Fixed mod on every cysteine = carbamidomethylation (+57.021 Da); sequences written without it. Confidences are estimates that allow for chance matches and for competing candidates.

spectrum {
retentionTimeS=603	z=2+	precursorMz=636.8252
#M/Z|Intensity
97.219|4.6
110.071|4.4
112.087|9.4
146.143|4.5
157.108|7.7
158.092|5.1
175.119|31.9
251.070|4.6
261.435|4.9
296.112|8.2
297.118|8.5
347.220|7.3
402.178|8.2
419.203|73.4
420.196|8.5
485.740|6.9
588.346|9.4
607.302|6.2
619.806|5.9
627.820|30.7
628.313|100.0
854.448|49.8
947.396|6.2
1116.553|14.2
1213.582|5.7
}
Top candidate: RFDHEATLAGR
Confidence in the match: 0.99
Mods: none | Molecular formula: C54H85N19O17 | Theoretical neutral mass: 1271.6371 Da | Precursor error: -1.0 ppm | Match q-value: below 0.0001 | Protein: TonB-dependent receptor (MXAN_4746, Q1D365) | Protein's organism: Myxococcus xanthus
Peaks accounted for: y1 (175.119); y6 (588.346); y8 (854.448); y10 (1116.553); b3 (419.203); b8^2 (485.740); y1-18 (157.108); y1-17 (158.092); b3-17 (402.178); b7-18^2 (420.196); parent-18^2 (627.820); parent-17^2 (628.313); imm(H) (110.071); imm(R-17) (112.087)

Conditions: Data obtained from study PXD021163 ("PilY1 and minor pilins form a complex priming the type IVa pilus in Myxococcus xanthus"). Sample origin: Myxococcus xanthus DK 1622. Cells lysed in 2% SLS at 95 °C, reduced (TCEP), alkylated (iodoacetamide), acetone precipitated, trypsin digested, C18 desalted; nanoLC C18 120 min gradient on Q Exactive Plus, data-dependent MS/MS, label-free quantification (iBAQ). Sample conditions: strain: DK1622 derivative. Peptides were generated by digestion with trypsin.